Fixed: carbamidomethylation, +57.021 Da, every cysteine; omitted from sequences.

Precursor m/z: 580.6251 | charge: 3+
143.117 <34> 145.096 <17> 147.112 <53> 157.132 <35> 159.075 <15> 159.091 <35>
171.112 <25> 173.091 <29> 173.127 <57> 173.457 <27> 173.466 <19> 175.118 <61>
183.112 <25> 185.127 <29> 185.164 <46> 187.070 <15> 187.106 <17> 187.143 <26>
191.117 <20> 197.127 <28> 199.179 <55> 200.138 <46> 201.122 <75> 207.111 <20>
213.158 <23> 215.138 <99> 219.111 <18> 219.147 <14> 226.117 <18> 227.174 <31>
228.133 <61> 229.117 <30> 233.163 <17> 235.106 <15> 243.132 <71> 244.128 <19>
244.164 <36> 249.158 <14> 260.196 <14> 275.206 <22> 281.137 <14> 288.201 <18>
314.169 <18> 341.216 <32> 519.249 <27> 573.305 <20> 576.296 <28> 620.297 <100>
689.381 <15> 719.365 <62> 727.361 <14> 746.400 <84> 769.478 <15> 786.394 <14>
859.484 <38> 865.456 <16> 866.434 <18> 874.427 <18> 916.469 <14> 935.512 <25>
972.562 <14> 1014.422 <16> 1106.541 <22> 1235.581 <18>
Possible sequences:
  VQLVGDDFFVTNTER - 0.99
PTMs: none | Elemental formula: C77H118N20O26 | Error: +0.5 ppm | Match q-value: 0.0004 | Observed mass: 1738.853 Da
Interpreted peaks:
175.118 y1
519.249 y4
620.297 y5
719.365 y6
866.434 y7
228.133 b2
341.216 b3
727.361 b7
874.427 b8
200.138 a2

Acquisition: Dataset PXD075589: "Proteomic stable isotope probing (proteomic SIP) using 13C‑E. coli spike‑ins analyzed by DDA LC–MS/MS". Fecal and culture pellets lysed in SDS/DTT with sonication, TCA/acetone precipitation, urea resolubilisation, iodoacetamide alkylation, FASP trypsin digestion, desalting; spike-in mixes analysed by nanoLC-MS/MS (XSelect CSH C18) on Orbitrap Fusion in DDA mode. Proteins were subjected to digestion with trypsin. These are HCD spectra acquired on Orbitrap Fusion.